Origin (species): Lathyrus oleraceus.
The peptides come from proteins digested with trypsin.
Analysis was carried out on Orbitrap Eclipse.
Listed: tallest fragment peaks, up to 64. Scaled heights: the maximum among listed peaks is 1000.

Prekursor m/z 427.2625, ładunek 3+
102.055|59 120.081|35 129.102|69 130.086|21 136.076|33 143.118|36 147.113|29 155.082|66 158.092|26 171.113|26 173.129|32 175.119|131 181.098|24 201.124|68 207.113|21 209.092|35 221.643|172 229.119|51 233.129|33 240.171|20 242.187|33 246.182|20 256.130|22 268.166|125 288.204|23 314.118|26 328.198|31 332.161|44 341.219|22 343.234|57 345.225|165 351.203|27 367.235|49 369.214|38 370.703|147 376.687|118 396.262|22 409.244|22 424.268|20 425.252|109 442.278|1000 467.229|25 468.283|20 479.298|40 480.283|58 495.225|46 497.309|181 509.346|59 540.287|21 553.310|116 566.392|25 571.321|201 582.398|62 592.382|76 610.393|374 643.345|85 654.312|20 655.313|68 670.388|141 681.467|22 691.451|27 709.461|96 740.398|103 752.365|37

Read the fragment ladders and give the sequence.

The precursor at m/z 427.2625 with charge 3+ has a neutral mass of 1278.766 Da.

Reading the y ions from the C-terminus, with water plus a proton (19.018) as the start:
y1 175.119: +156.101 = R
y2 288.204: +113.085 = L/I
y3 345.225: +57.021 = G
y4 442.278: +97.053 = P
y5 571.321: +129.043 = E
y6 670.388: +99.067 = V
Gap from the last y ion to MH+: 609.38 = an unassigned stretch

b-ion series, N-terminus onward, starting at 1.007 (a proton):
b2 242.187: +241.180 = possibly K + L/I
b3 343.234: +101.047 = T
b5 497.309: +154.075 = possibly G + P
b6 610.393: +113.084 = L/I
b7 709.461: +99.068 = V

The steps fix <241.180>T<154.075>LVEPGLR, where a mass stands for residues that they leave open. Mass does not tell L from I, so L stands for either.

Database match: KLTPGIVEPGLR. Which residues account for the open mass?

The gap of 241.180 is KL, calculated 241.179.
The gap of 154.075 is PG, calculated 154.074.
The peptide's calculated mass is 1278.766 Da.

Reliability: almost certain
Matched peaks:
y1	175.119
y2	288.204
y3	345.225
y4	442.278
y4(2+)	221.643
y5	571.321
y6	670.388
b2	242.187
b3	343.234
b5	497.309
b6	610.393
b7	709.461
b9(2+)	468.283
y1-NH3	158.092
y3-NH3	328.198
y4-H2O	424.268
y4-NH3	425.252
y5-H2O	553.310
b5-H2O	479.298
b5-NH3	480.283
b6-H2O	592.382
b7-H2O	691.451
a6	582.398
a7	681.467
internal-GI-CO	143.118
internal-PG	155.082
internal-GI	171.113
internal-VE-CO	201.124
internal-VE	229.119
internal-TPG	256.130
internal-PGI	268.166
internal-PGIV	367.235
internal-LTPG	369.214
E immonium	102.055